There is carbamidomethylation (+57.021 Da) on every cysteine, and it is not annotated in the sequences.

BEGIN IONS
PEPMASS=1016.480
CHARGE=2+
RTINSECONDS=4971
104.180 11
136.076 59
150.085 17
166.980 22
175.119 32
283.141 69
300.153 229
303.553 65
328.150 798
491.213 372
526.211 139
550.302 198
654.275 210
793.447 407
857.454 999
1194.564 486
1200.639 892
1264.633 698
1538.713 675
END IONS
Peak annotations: y9 857.454; y12 1264.633; b3 328.150; b4 491.213; b5 654.275; y12-CH4SO 1200.639; a3 300.153; internal PGGA 283.141; Imm-Y 136.076
Putative peptide: (+27.99)-EGLYYNPYFPGGAIAM(+15.99)PK, possible
Observed mass: 2030.945 Da

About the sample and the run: Source species: Chlamydomonas reinhardtii. The peptides come from proteins digested with trypsin. Acquisition instrument: Q Exactive HF.